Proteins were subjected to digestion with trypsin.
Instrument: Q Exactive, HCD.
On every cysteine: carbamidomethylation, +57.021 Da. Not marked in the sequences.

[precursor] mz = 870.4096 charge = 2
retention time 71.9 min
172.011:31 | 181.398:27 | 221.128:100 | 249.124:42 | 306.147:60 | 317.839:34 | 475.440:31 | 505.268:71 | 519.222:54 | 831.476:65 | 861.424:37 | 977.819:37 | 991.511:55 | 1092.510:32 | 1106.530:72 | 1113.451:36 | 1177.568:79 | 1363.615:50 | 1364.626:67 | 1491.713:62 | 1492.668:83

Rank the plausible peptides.
TFGAGEADCGLRPLFE
How sure: very high, 99%

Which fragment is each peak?
505.27: y4; 831.48: y7; 991.51: y8; 1106.53: y9; 1177.57: y10; 1363.62: y12; 1491.71: y14; 249.12: b2; 306.15: b3; 221.13: a2; 1364.63: y12 isotope

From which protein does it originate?
Prothrombin (F2, P00735, Bos taurus), residues 331 to 346.

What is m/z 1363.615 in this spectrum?
What appears at m/z 1363.615 is y12, namely the last 12 residues (GEADCGLRPLFE), charge 1+.

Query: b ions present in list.
b2 and b3.

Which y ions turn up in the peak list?
y4, y7, y8, y9, y10, y12 and y14.